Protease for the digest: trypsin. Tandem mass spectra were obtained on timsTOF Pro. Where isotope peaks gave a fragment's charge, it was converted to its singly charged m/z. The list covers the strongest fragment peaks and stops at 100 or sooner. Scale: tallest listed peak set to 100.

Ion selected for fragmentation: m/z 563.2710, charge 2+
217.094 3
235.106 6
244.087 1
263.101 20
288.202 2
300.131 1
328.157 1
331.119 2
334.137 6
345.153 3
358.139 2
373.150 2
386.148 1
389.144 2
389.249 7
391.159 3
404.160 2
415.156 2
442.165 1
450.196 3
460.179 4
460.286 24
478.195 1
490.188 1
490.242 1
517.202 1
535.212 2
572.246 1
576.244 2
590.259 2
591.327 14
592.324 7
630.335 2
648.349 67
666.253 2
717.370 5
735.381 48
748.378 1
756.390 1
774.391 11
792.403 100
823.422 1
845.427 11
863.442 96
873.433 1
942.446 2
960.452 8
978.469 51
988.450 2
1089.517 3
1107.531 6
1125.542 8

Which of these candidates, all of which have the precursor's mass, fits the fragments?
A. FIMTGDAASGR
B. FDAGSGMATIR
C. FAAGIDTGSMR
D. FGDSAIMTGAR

FDAGSGMATIR, labeled B.

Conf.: 99%
Ion assignments: 288.202 y2 | 389.249 y3 | 460.286 y4 | 591.327 y5 | 648.349 y6 | 735.381 y7 | 792.403 y8 | 863.442 y9 | 978.469 y10 | 263.101 b2 | 334.137 b3 | 391.159 b4 | 478.195 b5 | 535.212 b6 | 666.253 b7 | 630.335 y6-H2O | 717.370 y7-H2O | 774.391 y8-H2O | 845.427 y9-H2O | 960.452 y10-H2O | 373.150 b4-H2O | 460.179 b5-H2O | 517.202 b6-H2O | 235.106 a2 | 450.196 a5